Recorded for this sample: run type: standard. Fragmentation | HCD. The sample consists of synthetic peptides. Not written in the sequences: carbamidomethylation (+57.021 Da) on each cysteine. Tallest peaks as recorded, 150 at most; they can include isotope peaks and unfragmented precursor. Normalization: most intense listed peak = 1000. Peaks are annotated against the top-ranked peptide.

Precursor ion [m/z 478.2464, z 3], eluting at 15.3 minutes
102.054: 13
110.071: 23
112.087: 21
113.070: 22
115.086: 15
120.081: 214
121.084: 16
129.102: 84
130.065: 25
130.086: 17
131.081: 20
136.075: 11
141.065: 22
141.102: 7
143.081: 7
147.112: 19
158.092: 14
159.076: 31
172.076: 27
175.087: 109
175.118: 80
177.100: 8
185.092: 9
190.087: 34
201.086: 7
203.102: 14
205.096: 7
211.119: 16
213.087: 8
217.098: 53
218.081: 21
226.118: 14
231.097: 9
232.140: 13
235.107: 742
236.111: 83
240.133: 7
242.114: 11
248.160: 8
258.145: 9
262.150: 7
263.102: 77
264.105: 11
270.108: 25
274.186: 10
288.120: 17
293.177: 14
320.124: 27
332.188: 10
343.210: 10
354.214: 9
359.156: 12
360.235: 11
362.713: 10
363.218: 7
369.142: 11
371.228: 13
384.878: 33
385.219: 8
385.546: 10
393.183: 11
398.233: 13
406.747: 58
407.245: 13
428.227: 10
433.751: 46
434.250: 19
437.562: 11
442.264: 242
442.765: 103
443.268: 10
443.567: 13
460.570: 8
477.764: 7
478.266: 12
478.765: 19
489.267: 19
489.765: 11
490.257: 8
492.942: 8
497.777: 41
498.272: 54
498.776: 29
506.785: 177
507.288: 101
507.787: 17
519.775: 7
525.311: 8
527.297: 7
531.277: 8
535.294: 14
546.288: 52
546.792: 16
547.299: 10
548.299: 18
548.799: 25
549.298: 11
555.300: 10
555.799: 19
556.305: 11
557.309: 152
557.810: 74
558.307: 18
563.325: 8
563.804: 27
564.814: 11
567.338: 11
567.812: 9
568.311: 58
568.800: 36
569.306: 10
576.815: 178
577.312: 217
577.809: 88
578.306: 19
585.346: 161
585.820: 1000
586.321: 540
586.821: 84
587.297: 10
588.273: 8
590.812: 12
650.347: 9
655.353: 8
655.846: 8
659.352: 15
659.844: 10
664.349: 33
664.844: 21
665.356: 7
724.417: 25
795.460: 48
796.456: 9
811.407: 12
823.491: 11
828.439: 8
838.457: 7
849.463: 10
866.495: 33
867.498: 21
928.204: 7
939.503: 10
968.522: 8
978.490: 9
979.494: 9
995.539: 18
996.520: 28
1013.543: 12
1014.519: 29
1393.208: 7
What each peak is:
y11^2	585.820
a2	235.107
y11^2 isotope	586.321
y8^2	442.264
y11-NH3^2	577.312
immonium F	120.081
y11-H2O^2	576.815
y9^2	506.785
y5	585.346
y10^2	557.309
y8^2 isotope	442.765
y9^2 isotope	507.288
y11-NH3^2 isotope	577.809
y11^2 2nd isotope	586.821
a2 isotope	236.111
y1	175.118
b2	263.102
y10^2 isotope	557.810
y7^2	406.747
y9-NH3^2	498.272
y7-NH3	795.460
y8-NH3^2	433.751
y9-H2O^2	497.777
y8-NH3	866.495
int GT	159.076
y9-NH3^2 isotope	498.776
b3	320.124
y10-NH3^2	548.799
y6-NH3	724.417
int GTE-H2O	270.108
int GT-H2O	141.065
immonium R-NH3	112.087
y8-NH3 isotope	867.498
int GT-CO	131.081
y11-NH3^2 2nd isotope	578.306
y8-NH3^2 isotope	434.250
y9-NH3	995.539
y10-H2O^2	548.299
y10^2 2nd isotope	558.307
int GTE	288.120
y9^2 2nd isotope	507.787
immonium F isotope	121.084
y12^2	659.352
int AA-CO	115.086
y1-NH3	158.092
y5^2	293.177
int TE-CO	203.102
int PQ	226.118
y2	232.140
y6^2	371.228
immonium E	102.054
y7^2 isotope	407.245
y7-NH3^2	398.233
int GTEA	359.156
y10-NH3^2 isotope	549.298
b2 isotope	264.105
y3	360.235
y8^2 2nd isotope	443.268
int EAAR	428.227
y3-NH3	343.210
y6-NH3^2	362.713
int PQK	354.214
y12-H2O^2	650.347
int TE	231.097
int TE-H2O	213.087
int FG-CO	177.100
y6-NH3^2 isotope	363.218
int FG	205.096
int AA	143.081
int EA	201.086
Proposed peptide: DFGTEAARPQKGR
Posterior probability: 0.99
Runners-up: none in contention
Modifications: none
Formula: C60H97N21O20
Calculated monoisotopic mass: 1431.7219 Da
Precursor mass error: -3.1 ppm